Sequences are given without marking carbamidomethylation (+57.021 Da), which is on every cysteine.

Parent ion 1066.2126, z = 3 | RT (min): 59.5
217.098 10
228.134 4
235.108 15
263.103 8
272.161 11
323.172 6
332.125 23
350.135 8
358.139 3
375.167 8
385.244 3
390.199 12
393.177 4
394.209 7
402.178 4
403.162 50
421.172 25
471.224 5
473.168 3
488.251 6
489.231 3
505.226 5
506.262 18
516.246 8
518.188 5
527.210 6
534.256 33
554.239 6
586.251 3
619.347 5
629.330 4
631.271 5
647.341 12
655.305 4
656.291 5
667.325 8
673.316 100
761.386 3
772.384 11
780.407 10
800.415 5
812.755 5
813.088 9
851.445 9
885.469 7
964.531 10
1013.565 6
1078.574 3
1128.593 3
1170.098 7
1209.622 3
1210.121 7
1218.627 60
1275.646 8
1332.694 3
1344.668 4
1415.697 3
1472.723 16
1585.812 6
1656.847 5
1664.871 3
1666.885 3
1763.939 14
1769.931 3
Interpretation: N(deam)FSAIINPPQACILAIGASEDKLVPADNEK
Est. probability: 98%
Could also be: none found
Mods: deamidation on N1
Precursor error: +1.2 ppm
Bonds covered: 20 of 29
Protein's organism: Homo sapiens
Residues whose order the peaks leave open: N1-F2, P9-I13, S19-E20, P25-A26, N28-K30
Assigned peaks: y_3+ at 390.199 | y_4+ at 505.226 | y_6+ at 673.316 | y_7+ at 772.384 | y_8+ at 885.469 | y_9+ at 1013.565 | y_10+ at 1128.593 | y_12+ at 1344.668 | y_13+ at 1415.697 | y_14+ at 1472.723 | y_15+ at 1585.812 | y_16+ at 1656.847 | y_17+ at 1769.931 | y_22++ at 1170.098 | y_23++ at 1218.627 | y_24++ at 1275.646 | b_2+ at 263.103 | b_3+ at 350.135 | b_4+ at 421.172 | b_5+ at 534.256 | b_6+ at 647.341 | b_7+ at 761.386 | y_6-H2O+ at 655.305 | y_6-NH3+ at 656.291 | y_23-H2O++ at 1209.622 | y_23-NH3++ at 1210.121 | b_3-H2O+ at 332.125 | b_4-H2O+ at 403.162 | b_5-H2O+ at 516.246 | a_2+ at 235.108 | a_4+ at 393.177 | a_5+ at 506.262 | a_6+ at 619.347 | IN internal at 228.134 | SAI internal at 272.161 | PPQ internal at 323.172 | SAII internal at 385.244 | PPQA internal at 394.209 | PADNE internal at 527.210 | PPQAC internal at 554.239 | PPQACI internal at 667.325

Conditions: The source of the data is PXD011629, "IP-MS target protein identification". Experimental condition: material: SDS-PAGE gel band of immunoprecipitate; treatment: immunoprecipitation with monoclonal antibody; extract: antibody pull-down, in-gel digest. Proteins were cut into peptides with trypsin. Spectra were acquired by HCD fragmentation.